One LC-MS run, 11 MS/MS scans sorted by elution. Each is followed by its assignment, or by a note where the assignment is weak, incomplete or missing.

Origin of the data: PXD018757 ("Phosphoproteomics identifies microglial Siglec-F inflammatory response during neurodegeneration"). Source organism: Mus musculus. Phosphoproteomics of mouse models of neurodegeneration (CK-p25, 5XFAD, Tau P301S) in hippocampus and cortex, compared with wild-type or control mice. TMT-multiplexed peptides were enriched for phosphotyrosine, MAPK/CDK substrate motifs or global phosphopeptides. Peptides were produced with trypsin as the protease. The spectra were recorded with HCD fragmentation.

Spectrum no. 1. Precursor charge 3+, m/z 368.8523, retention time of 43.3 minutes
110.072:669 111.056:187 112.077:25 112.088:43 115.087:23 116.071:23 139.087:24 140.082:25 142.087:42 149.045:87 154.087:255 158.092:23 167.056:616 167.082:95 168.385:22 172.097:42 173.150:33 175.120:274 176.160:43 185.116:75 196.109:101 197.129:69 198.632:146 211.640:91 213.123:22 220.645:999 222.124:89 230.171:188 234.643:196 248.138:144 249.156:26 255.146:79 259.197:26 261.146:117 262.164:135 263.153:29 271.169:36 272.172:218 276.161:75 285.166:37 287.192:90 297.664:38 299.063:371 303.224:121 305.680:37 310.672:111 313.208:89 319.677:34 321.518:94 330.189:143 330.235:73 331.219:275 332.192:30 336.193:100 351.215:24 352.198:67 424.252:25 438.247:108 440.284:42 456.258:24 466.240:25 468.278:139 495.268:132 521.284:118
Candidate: (+229.16)-THT(+79.97)SPPR (prob. 0.75) or (+229.16)-THTS(+79.97)PPR (prob. 0.25)
The site of the modification is ambiguous.
Peak assignments, assuming the first:
175.120	y1
272.172	y2
185.116	y3^2+
456.258	y4
331.219	b1
468.278	b2
234.643	b2^2+
158.092	y1-17
255.146	y2-17
351.215	y3-18
352.198	y3-17
438.247	y4-18
276.161	b3-98^2+
319.677	b4-98^2+
303.224	a1
440.284	a2
336.193	parent-98^3+
110.072	imm H
112.088	imm R-17
230.171	cleaved tag

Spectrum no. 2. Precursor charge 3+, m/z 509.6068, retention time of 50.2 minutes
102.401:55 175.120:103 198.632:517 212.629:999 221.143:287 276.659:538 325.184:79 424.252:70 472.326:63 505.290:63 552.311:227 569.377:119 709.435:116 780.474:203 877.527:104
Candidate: (+229.16)-HGQSLLQNLQC(+57.02) (prob. 0.60) or something unlisted (prob. 0.40)
Peak assignments:
424.252	b2
212.629	b2^2+
552.311	b3
276.659	b3^2+

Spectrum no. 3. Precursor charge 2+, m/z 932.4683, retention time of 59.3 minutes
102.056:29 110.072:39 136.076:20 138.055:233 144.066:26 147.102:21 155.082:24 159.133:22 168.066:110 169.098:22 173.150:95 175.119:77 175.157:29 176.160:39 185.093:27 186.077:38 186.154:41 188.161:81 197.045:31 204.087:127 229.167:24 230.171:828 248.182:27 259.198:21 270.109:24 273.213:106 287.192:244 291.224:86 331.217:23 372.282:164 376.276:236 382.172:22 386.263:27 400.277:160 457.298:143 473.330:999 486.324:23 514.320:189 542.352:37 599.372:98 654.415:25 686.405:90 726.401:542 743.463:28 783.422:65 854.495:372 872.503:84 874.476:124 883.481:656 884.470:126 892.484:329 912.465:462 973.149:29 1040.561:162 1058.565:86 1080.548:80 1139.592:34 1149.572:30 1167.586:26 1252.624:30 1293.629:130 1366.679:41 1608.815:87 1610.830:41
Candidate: (+229.16)-GLGGPDGEPASGS(+79.97)PK(+229.16) (prob. 0.99)
Peak assignments:
376.276	y1
473.330	y2
287.192	b1
400.277	b2
457.298	b3
514.320	b4
726.401	b6
783.422	b7
912.465	b8
1080.548	b10
1167.586	b11
542.352	y3-98
599.372	y4-98
686.405	y5-98
854.495	y7-98
1040.561	y9-98
1366.679	y13-98
1149.572	b11-18
1293.629	b13-98
259.198	a1
372.282	a2
486.324	a4
884.470	a8
1139.592	a11
883.481	parent-98^2+
155.082	int GP
169.098	int PA
270.109	int GPD
102.056	imm E
230.171	cleaved tag

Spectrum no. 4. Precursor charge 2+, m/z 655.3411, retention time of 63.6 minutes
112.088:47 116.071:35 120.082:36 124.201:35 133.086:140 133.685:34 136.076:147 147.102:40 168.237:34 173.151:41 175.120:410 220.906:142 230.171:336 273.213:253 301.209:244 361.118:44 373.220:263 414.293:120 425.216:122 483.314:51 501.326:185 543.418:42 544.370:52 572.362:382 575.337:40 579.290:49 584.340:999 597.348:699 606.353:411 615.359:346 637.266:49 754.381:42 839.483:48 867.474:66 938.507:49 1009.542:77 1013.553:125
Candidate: (+229.16)-AISAPTS(+79.97)PTR (prob. 0.85) or (+229.16)-AISAPT(+79.97)SPTR (prob. 0.15)
The site of the modification is ambiguous.
Peak assignments, assuming the first:
175.120	y1
373.220	y3
301.209	b1
414.293	b2
501.326	b3
572.362	b4
483.314	b3-18
839.483	b7-98
273.213	a1
544.370	a4
606.353	parent-98^2+
112.088	imm R-17
230.171	cleaved tag

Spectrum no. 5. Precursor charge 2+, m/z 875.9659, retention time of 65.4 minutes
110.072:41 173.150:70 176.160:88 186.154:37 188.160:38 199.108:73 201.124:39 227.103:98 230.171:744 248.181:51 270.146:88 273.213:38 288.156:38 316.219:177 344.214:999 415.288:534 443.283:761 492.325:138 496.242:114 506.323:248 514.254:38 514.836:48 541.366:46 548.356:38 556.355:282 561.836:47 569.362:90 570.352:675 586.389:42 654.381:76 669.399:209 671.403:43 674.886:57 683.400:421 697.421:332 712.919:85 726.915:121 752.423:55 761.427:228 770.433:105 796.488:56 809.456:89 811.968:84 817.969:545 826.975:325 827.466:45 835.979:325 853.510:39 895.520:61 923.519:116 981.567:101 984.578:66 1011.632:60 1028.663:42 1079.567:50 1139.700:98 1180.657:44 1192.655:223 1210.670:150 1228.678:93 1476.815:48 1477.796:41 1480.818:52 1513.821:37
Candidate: (+229.16)-NVPNK(+229.16)QPESS(+79.97)L (prob. 0.90) or (+229.16)-NVPNK(+229.16)QPES(+79.97)SL (prob. 0.05)
The site of the modification is ambiguous.
Peak assignments, assuming the first:
344.214	b1
443.283	b2
654.381	b4
1011.632	b5
506.323	b5^2+
1139.700	b6
570.352	b6^2+
683.400	b8^2+
726.915	b9^2+
201.124	y2-98
288.156	y3-98
514.254	y5-98
1210.670	y9-98
561.836	b6-17^2+
674.886	b8-17^2+
761.427	b10-98^2+
316.219	a1
415.288	a2
826.975	parent-98^2+
199.108	int PE-28
227.103	int PE
569.362	int PNK(+229.16)
697.421	int PNK(+229.16)Q
923.519	int PNK(+229.16)QPE
230.171	cleaved tag

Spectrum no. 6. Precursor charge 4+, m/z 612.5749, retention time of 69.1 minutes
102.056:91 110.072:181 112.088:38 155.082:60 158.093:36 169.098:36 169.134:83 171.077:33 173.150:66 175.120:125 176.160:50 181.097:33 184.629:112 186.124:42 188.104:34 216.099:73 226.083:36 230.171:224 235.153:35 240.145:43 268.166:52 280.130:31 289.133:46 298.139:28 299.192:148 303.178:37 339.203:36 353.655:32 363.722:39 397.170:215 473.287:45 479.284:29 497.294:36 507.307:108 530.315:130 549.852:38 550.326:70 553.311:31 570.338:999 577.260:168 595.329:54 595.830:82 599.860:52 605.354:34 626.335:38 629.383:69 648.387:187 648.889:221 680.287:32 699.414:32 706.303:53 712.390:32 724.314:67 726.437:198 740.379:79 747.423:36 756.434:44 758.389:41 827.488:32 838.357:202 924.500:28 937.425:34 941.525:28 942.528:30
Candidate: (+229.16)-S(+79.97)PTENVNTPVGK(+229.16)DPGLAGR (prob. 0.99)
Peak assignments:
175.120	y1
303.178	y3
473.287	y5
570.338	y6
550.326	y9^2+
599.860	y10^2+
648.387	y11^2+
397.170	b1
724.314	b4
838.357	b5
937.425	b6
158.093	y1-17
553.311	y6-17
747.423	y13-17^2+
497.294	b3-98
577.260	b3-18
626.335	b4-98
706.303	b4-18
740.379	b5-98
155.082	int PG
188.104	int NT-28
216.099	int NT
268.166	int PGL
339.203	int PGLA
530.315	int GK(+229.16)D
629.383	int VGK(+229.16)D
726.437	int PVGK(+229.16)D
102.056	imm E
112.088	imm R-17
230.171	cleaved tag
648.889	y11^2+ 13C

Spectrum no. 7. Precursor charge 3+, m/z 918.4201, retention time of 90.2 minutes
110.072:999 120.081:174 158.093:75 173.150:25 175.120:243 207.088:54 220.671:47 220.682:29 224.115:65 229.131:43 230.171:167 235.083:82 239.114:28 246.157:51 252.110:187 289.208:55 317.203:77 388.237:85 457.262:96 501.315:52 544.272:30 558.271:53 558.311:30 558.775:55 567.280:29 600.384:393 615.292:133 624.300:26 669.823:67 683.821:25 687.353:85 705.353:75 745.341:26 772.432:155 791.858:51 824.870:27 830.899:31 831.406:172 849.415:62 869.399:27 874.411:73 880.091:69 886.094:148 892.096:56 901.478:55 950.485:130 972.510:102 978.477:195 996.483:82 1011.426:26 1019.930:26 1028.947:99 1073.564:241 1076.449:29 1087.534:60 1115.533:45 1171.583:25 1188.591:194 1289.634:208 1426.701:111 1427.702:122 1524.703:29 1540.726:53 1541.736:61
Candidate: (+229.16)-SASTES(+79.97)GFHNHTDTAEGDVLAAAR (prob. 0.75) or (+229.16)-SAS(+79.97)TESGFHNHTDTAEGDVLAAAR (prob. 0.10) or (+229.16)-SAST(+79.97)ESGFHNHTDTAEGDVLAAAR (prob. 0.10)
The site of the modification is ambiguous.
Peak assignments, assuming the first:
175.120	y1
246.157	y2
501.315	y5
600.384	y6
772.432	y8
901.478	y9
972.510	y10
1073.564	y11
1188.591	y12
1289.634	y13
1426.701	y14
1540.726	y15
317.203	b1
388.237	b2
705.353	b5
1076.449	b8
1019.930	b17^2+
158.093	y1-17
229.131	y2-17
830.899	y16-17^2+
457.262	b3-18
558.311	b4-18
687.353	b5-18
831.406	b7-98
978.477	b8-98
1115.533	b9-98
558.271	b9-98^2+
615.292	b10-98^2+
683.821	b11-98^2+
791.858	b13-98^2+
1011.426	b17-17^2+
289.208	a1
224.115	int HN-28
239.114	int HT
252.110	int HN
110.072	imm H
120.081	imm F
230.171	cleaved tag
558.775	b9-98^2+ 13C
1427.702	y14 13C
1541.736	y15 13C

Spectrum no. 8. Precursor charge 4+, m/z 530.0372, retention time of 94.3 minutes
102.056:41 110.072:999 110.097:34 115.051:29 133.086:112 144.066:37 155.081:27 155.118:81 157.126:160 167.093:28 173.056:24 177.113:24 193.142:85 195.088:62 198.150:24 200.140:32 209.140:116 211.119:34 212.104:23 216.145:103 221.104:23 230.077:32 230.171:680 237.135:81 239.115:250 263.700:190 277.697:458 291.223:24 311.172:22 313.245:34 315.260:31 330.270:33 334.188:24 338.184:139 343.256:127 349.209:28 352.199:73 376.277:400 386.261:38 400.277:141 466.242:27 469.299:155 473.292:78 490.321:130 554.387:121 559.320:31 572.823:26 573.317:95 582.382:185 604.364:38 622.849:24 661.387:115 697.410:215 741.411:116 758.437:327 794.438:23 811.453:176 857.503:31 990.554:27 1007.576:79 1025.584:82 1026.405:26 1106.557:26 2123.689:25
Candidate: (+229.16)-IGS(+79.97)LDNITHVPGGGNK(+229.16) (prob. 0.99)
Peak assignments:
376.277	y1
490.321	y2
604.364	y4
661.387	y5
758.437	y6
857.503	y7
343.256	b1
400.277	b2
473.292	y2-17
741.411	y6-17
469.299	b3-98
582.382	b4-98
697.410	b5-98
811.453	b6-98
1025.584	b8-98
315.260	a1
115.051	int GG
155.081	int PG
209.140	int HV-28
211.119	int TH-28
212.104	int PGG
221.104	int TH-18
230.077	int DN
237.135	int HV
239.115	int TH
311.172	int VPGG
334.188	int HVP
338.184	int THV
352.199	int ITH
466.242	int NITH
110.072	imm H
230.171	cleaved tag

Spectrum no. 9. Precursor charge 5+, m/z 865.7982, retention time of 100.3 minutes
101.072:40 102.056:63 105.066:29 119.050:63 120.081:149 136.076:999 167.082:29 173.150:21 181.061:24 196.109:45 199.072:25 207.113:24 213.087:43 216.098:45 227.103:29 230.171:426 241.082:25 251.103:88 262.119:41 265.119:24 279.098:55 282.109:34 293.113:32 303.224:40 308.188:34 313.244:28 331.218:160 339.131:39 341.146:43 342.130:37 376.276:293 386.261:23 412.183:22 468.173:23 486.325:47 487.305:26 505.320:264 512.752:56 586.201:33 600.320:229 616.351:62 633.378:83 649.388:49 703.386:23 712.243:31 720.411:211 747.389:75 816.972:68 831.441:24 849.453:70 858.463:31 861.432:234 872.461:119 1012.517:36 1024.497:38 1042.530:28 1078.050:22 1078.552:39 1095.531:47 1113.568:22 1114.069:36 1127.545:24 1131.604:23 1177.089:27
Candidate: (+229.16)-TPGDFNYAYQK(+229.16)PENAAGS(+79.97)PDEEDYDYESQEK(+229.16) (prob. 0.85) or (+229.16)-TPGDFNYAYQK(+229.16)PENAAGSPDEEDY(+79.97)DYESQEK(+229.16) (prob. 0.15)
The site of the modification is ambiguous.
Peak assignments, assuming the first:
376.276	y1
505.320	y2
633.378	y3
720.411	y4
849.453	y5
1012.517	y6
1127.545	y7
331.218	b1
600.320	b4
747.389	b5
861.432	b6
1024.497	b7
1095.531	b8
872.461	b11^2+
1042.530	b14^2+
1078.050	b15^2+
1113.568	b16^2+
487.305	y2-18
616.351	y3-17
308.188	y3-18^2+
703.386	y4-17
831.441	y5-18
303.224	a1
213.087	int PD
216.098	int SQ
227.103	int PE
251.103	int DY-28
262.119	int FN
265.119	int YE-28
279.098	int DY
293.113	int YE
341.146	int PEN
342.130	int PDE
412.183	int PENA
486.325	int QK(+229.16)
586.201	int PDEED
649.388	int YQK(+229.16)
101.072	imm Q
102.056	imm E
120.081	imm F
136.076	imm Y
230.171	cleaved tag
1078.552	b15^2+ 13C
1114.069	b16^2+ 13C

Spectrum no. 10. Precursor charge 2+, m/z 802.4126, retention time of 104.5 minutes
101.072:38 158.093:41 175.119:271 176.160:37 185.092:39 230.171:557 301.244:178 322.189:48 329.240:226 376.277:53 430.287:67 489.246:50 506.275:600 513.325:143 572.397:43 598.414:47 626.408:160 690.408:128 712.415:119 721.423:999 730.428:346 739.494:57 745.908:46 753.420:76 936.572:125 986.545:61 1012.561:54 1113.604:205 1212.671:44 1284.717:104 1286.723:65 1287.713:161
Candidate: (+229.16)-VTM(+15.99)ILQS(+79.97)PSFR (prob. 0.99)
Peak assignments:
175.119	y1
322.189	y2
506.275	y4
329.240	b1
430.287	b2
690.408	b4
158.093	y1-17
489.246	y4-17
513.325	b3-64
626.408	b4-64
739.494	b5-64
301.244	a1
753.420	parent-98^2+
101.072	imm Q
230.171	cleaved tag

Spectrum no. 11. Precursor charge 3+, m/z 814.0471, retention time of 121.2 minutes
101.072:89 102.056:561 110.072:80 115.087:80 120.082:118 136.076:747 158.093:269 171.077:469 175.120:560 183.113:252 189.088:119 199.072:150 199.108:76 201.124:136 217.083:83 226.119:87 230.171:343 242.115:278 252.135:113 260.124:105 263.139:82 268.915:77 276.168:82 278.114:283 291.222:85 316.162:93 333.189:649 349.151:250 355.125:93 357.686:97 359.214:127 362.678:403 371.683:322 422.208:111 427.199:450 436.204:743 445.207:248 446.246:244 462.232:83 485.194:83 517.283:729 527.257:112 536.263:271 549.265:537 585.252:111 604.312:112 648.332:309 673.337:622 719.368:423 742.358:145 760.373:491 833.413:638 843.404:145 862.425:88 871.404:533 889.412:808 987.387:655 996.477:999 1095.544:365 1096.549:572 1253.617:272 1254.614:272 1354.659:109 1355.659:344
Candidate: (+229.16)-ESASS(+79.97)SEVTSAVYNAVSEGTR (prob. 0.65) or (+229.16)-ESAS(+79.97)SSEVTSAVYNAVSEGTR (prob. 0.20) or (+229.16)-ESASSS(+79.97)EVTSAVYNAVSEGTR (prob. 0.15)
The site of the modification is ambiguous.
Peak assignments, assuming the first:
175.120	y1
276.168	y2
333.189	y3
462.232	y4
549.265	y5
648.332	y6
719.368	y7
833.413	y8
996.477	y9
1095.544	y10
1253.617	y12
1354.659	y13
359.214	b1
446.246	b2
517.283	b3
604.312	b4
987.387	b7
158.093	y1-17
316.162	y3-17
445.207	y4-17
673.337	b5-98
760.373	b6-98
889.412	b7-98
171.077	int TS-18
183.113	int VT-18
189.088	int TS
199.072	int SE-18
201.124	int VT
217.083	int SE
242.115	int TSA-18
260.124	int TSA
263.139	int VY
278.114	int YN
349.151	int YNA
102.056	imm E
136.076	imm Y
230.171	cleaved tag
1254.614	y12 13C